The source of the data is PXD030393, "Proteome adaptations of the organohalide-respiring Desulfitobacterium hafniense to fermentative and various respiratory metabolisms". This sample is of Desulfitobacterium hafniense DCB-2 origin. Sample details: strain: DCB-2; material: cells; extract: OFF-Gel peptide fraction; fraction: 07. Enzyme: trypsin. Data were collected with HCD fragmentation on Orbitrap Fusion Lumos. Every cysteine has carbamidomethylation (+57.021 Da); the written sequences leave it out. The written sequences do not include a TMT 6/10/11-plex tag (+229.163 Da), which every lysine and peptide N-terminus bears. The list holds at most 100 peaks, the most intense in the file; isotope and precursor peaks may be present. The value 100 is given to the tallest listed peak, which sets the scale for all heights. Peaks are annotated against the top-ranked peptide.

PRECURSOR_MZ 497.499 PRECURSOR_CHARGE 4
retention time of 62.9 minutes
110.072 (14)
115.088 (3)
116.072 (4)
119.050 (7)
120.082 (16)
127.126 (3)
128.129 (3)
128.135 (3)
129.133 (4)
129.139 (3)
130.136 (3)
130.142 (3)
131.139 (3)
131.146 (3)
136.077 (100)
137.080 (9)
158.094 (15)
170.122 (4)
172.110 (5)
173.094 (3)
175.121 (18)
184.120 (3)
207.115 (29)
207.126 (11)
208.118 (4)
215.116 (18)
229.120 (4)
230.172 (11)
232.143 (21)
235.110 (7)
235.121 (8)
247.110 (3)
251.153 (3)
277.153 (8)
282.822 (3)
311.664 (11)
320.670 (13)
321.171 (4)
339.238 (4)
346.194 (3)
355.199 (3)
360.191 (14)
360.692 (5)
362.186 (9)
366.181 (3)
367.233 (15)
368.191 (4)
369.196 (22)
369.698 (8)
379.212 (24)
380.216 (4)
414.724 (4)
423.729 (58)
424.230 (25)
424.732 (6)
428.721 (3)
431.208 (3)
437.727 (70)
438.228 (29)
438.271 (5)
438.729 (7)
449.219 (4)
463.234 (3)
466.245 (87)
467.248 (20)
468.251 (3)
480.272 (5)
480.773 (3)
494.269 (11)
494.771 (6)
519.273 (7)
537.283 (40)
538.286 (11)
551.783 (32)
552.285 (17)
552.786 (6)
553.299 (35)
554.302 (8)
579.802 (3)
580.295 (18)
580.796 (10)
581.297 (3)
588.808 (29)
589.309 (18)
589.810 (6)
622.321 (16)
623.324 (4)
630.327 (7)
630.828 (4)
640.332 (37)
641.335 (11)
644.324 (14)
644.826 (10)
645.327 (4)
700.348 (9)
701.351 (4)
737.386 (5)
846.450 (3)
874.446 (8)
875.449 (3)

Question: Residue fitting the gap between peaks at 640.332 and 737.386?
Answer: The step is 97.054; proline (P) has residue mass 97.053 and matches it.

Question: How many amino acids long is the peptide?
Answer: 16 amino acid residues.

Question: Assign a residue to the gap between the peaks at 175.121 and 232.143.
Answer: The gap comes to 57.022. The residue that fits is glycine (G), residue mass 57.021.

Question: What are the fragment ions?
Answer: 110.072 imm H; 120.082 imm F; 127.126 reporter; 128.129 reporter; 128.135 reporter; 129.133 reporter; 129.139 reporter; 130.136 reporter; 130.142 reporter; 131.139 reporter; 131.146 reporter; 136.077 imm Y; 137.080 imm Y isotope; 158.094 y1-NH3; 175.121 y1; 184.120 b1++; 207.115 YA-CO internal; 207.126 PH-CO internal; 208.118 YA-CO internal isotope; 215.116 y2-NH3; 229.120 LD internal; 230.172 cleaved tag; 232.143 y2; 235.110 YA internal; 235.121 PH internal; 251.153 HL internal; 277.153 b3++; 311.664 b4-H2O++; 320.670 b4++; 321.171 b4++ isotope; 339.238 a1; 360.191 b5-H2O++; 360.692 b5-H2O++ isotope; 362.186 y3-NH3; 366.181 HLD internal; 367.233 b1; 368.191 b8+++; 369.196 b5++; 369.698 b5++ isotope; 379.212 y3; 380.216 y3 isotope; 428.721 b6-H2O++; 437.727 b6++; 438.228 b6++ isotope; 438.271 b2; 438.729 b6++ 2nd isotope; 449.219 y4-NH3; 463.234 PHLD internal; 466.245 y4; 467.248 y4 isotope; 468.251 y4 2nd isotope; 494.269 b7++; 494.771 b7++ isotope; 519.273 y5-H2O; 537.283 y5; 538.286 y5 isotope; 551.783 b8++; 552.285 b8++ isotope; 552.786 b8++ 2nd isotope; 553.299 b3; 554.302 b3 isotope; 580.295 b9++; 580.796 b9++ isotope; 581.297 b9++ 2nd isotope; 622.321 b4-H2O; 623.324 b4-H2O isotope; 640.332 b4; 641.335 b4 isotope; 644.324 b10++; 644.826 b10++ isotope; 645.327 b10++ 2nd isotope; 700.348 y6; 701.351 y6 isotope; 737.386 b5; 846.450 a6; 874.446 b6; 875.449 b6 isotope

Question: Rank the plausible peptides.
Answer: HADSPHLDGQYASFGR 99%

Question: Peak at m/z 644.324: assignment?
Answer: The ion at m/z 644.324 is b10++, corresponding to the first 10 residues (HADSPHLDGQ), charge 2+.